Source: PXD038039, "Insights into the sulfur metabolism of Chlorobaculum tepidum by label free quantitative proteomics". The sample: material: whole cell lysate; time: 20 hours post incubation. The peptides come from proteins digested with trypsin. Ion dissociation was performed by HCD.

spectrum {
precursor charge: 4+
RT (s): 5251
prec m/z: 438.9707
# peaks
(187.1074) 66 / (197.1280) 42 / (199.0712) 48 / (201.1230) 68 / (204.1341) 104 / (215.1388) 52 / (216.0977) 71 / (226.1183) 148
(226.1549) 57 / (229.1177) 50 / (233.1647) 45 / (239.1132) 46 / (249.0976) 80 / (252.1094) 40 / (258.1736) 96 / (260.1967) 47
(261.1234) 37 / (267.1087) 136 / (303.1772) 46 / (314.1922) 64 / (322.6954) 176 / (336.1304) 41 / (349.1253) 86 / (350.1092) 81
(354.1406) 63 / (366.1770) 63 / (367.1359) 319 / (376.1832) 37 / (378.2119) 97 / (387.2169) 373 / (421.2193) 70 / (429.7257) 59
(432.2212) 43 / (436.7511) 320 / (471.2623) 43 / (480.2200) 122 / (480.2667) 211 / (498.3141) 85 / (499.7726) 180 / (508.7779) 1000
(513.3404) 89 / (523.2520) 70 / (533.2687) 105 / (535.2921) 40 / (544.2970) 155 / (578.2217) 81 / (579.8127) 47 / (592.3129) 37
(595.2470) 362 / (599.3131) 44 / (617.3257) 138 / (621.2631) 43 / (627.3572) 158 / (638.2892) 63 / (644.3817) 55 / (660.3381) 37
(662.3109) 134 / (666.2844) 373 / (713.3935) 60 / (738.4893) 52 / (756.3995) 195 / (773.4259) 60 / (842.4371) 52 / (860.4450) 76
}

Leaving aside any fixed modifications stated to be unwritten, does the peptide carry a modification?
Modifications to report: none.

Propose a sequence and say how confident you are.
DNHIDAAGSVEEAIRR, 0.99

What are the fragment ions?
258.1736 = y(4)²⁺ | 644.3817 = y(5) | 322.6954 = y(5)²⁺ | 773.4259 = y(6) | 387.2169 = y(6)²⁺ | 436.7511 = y(7)²⁺ | 480.2667 = y(8)²⁺ | 508.7779 = y(9)²⁺ | 544.2970 = y(10)²⁺ | 579.8127 = y(11)²⁺ | 367.1359 = b(3) | 480.2200 = b(4) | 595.2470 = b(5) | 666.2844 = b(6) | 314.1922 = y(2)-NH3 | 498.3141 = y(4)-NH3 | 627.3572 = y(5)-NH3 | 756.3995 = y(6)-NH3 | 378.2119 = y(6)-H2O²⁺ | 471.2623 = y(8)-H2O²⁺ | 499.7726 = y(9)-H2O²⁺ | 535.2921 = y(10)-H2O²⁺ | 349.1253 = b(3)-H2O | 350.1092 = b(3)-NH3 | 578.2217 = b(5)-NH3 | 638.2892 = a(6) | 187.1074 = internal SV | 201.1230 = internal ID-CO | 216.0977 = internal AGS | 229.1177 = internal ID | 252.1094 = internal NH | 366.1770 = internal HID

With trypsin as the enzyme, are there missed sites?
It contains 1, located after R15.